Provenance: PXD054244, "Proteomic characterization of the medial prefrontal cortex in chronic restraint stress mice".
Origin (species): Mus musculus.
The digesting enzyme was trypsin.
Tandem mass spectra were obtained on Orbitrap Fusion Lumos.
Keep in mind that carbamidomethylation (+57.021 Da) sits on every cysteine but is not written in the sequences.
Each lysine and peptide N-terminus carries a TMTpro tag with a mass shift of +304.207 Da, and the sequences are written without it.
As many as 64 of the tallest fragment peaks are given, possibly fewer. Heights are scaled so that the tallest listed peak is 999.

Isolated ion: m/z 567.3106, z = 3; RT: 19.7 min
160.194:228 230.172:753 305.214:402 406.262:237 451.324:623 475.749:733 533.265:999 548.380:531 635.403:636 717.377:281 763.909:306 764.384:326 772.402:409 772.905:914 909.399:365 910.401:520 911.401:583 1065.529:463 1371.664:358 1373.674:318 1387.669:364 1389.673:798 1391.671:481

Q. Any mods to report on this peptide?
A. No, none to report.

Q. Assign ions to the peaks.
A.
451.324 → y1+
548.380 → y2+
635.403 → y3+
406.262 → b1+
475.749 → b6++
1065.529 → b7+
533.265 → b7++
717.377 → b4-NH3+
305.214 → tag ion

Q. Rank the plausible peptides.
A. TDRGTDDSPK, 0.99

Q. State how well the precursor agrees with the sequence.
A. The calculated value is m/z 567.3084, and the resulting error is +3.9 ppm.

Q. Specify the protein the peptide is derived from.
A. Transcription elongation factor A protein-like 3 (Tceal3, Q8R0A5), residues 113 to 122 (other genes whose proteins hold it: 2).

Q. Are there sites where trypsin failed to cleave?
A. The chain stayed uncut after R3, which makes 1.

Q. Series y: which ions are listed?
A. y1, y2 and y3.